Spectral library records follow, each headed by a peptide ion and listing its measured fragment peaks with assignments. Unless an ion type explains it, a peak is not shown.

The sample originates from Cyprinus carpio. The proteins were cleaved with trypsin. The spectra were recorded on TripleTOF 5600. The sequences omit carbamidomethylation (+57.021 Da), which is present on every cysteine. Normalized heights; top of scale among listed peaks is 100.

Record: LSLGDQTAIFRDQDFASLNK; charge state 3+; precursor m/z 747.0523
120.080 / 60 <F immonium>
129.103 / 59 <y(1)-H2O>
147.113 / 12 <y(1)>
201.122 / 24 <b(2)>
244.126 / 19 <y(2)-NH3>
261.157 / 35 <y(2)>
296.195 / 15 <b(3)-H2O>
532.307 / 16 <y(5)>
679.390 / 23 <y(6)>
680.342 / 15 <y(18)(3+)>
813.428 / 20 <y(14)(2+)>
877.437 / 39 <y(15)(2+)>
881.435 / 16 <b(16)-NH3(2+)>
963.464 / 100 <y(17)(2+)>
1524.774 / 20 <y(13)>
2126.055 / 31 <y(19)>
Confidence in the match: very high

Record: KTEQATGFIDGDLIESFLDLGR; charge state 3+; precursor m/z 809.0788
120.081 / 32 <F immonium>
175.120 / 12 <y(1)>
215.113 / 8 <y(2)-NH3>
328.193 / 8 <y(3)-NH3>
345.223 / 64 <y(3)>
460.247 / 38 <y(4)>
558.297 / 12 <b(5)>
573.333 / 26 <y(5)>
632.289 / 18 <b(12)(2+)>
659.339 / 16 <b(6)>
698.355 / 15 <b(7)-H2O>
716.350 / 16 <b(7)>
720.414 / 26 <y(6)>
807.428 / 49 <y(7)>
863.423 / 51 <b(8)>
918.466 / 30 <y(8)-H2O>
936.475 / 100 <y(8)>
1049.546 / 49 <y(9)>
1091.525 / 19 <b(10)>
1148.573 / 19 <b(11)>
1358.666 / 10 <b(13)-H2O>
Confidence in the match: very high

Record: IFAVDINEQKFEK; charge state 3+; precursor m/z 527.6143
120.081 / 87 <F immonium>
129.104 / 22 <y(1)-H2O>
147.114 / 11 <y(1)>
233.166 / 84 <a(2)>
258.144 / 34 <y(2)-H2O>
261.161 / 33 <b(2)>
286.143 / 14 <internal AVD>
423.226 / 15 <y(3)>
518.281 / 33 <y(8)(2+)>
575.789 / 18 <y(9)(2+)>
644.329 / 18 <b(11)-H2O(2+)>
660.850 / 100 <y(11)(2+)>
679.381 / 22 <y(5)>
790.423 / 11 <y(6)-H2O>
808.420 / 37 <y(6)>
905.440 / 11 <y(7)-NH3>
922.467 / 46 <y(7)>
1018.513 / 11 <y(8)-NH3>
1133.542 / 18 <y(9)-NH3>
1150.593 / 48 <y(9)>
1249.626 / 22 <y(10)>
Confidence in the match: very high

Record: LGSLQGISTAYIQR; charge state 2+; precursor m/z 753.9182
175.116 / 6 <y(1)>
230.150 / 4 <a(3)>
240.137 / 9 <b(3)-H2O>
258.145 / 13 <b(3)>
299.168 / 4 <internal LQG>
303.175 / 6 <y(2)>
353.220 / 7 <b(4)-H2O>
416.265 / 8 <y(3)>
481.281 / 3 <b(5)-H2O>
499.285 / 7 <b(5)>
559.798 / 6 <y(10)-H2O(2+)>
579.320 / 10 <y(4)>
650.373 / 9 <y(5)>
744.919 / 3 <precursor-H2O(2+)>
745.404 / 2 <precursor-NH3(2+)>
751.407 / 7 <y(6)>
838.441 / 80 <y(7)>
951.537 / 21 <y(8)>
990.542 / 4 <y(9)-H2O>
1008.549 / 100 <y(9)>
1118.584 / 3 <y(10)-H2O>
1119.594 / 10 <y(10)-NH3>
1136.595 / 50 <y(10)>
1249.695 / 6 <y(11)>
1393.719 / 4 <y(13)>
Confidence in the match: very high